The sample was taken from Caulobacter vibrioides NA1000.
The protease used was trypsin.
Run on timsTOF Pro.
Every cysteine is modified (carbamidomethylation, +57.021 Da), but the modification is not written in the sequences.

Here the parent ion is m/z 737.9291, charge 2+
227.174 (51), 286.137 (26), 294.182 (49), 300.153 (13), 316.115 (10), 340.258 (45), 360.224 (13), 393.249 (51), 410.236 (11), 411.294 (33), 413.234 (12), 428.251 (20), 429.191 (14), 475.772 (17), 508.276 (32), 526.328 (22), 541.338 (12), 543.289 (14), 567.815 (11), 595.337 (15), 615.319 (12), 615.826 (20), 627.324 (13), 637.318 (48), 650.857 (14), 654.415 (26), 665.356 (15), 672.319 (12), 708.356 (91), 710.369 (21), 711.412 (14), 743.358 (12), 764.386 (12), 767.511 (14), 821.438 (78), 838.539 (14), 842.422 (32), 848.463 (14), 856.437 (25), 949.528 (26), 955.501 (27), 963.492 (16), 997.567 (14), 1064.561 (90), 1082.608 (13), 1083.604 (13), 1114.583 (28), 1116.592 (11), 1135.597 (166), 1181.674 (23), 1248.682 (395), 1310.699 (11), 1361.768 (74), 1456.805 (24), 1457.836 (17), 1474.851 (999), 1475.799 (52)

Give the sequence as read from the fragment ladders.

For the precursor at m/z 737.9291 in charge state 2+, the neutral mass is 1473.844 Da.

The y series is read from the C-terminus and starts from water plus a proton (19.018):
y2 294.182: +275.164 = a gap, perhaps F + K
y3 393.249: +99.067 = V
y4 508.276: +115.027 = D
y5 637.318: +129.042 = E
y6 708.356: +71.038 = A
y7 821.438: +113.082 = L/I
y8 949.528: +128.090 = K
y9 1064.561: +115.033 = D
y10 1135.597: +71.036 = A
y11 1248.682: +113.085 = L/I
y12 1361.768: +113.086 = L/I
Delta (MH+ - last y): 113.08 = L/I

b series (read from the N-terminus; start 1.007, a proton):
b2 227.174: +226.167 = possibly L/I + L/I
b3 340.258: +113.084 = L/I
b4 411.294: +71.036 = A
b5 526.328: +115.034 = D
b6 654.415: +128.087 = K
b7 767.511: +113.096 = L/I
b8 838.539: +71.028 = A
b10 1082.608: +244.069 = a gap, perhaps D + E, or M(+15.99) + P
b11 1181.674: +99.066 = V
Subtract the last b ion from the whole peptide (MH+, less water): 275.17 = a gap, perhaps F + K

Result: LLLADKLAEDV[275.164], incomplete where a mass is shown. Read L as L or I.

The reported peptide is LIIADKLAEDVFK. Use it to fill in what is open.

275.164: FK, 275.163 by calculation
Total: 1473.844 Da calculated, 1473.844 Da from the precursor.

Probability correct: 99%
Peak identities: b2 = 227.17; y2 = 294.18; int. IAD = 300.15; int. AED = 316.12; b3 = 340.26; y3 = 393.25; b4 = 411.29; int. IADK = 428.25; y4 = 508.28; b5 = 526.33; y5 = 637.32; b6 = 654.42; y6 = 708.36; b7 = 767.51; y7 = 821.44; b8 = 838.54; y8 = 949.53; y9 = 1064.56; b10 = 1082.61; b10 13C = 1083.60; y10 = 1135.60; b11 = 1181.67; y11 = 1248.68; y12 = 1361.77; p = 1474.85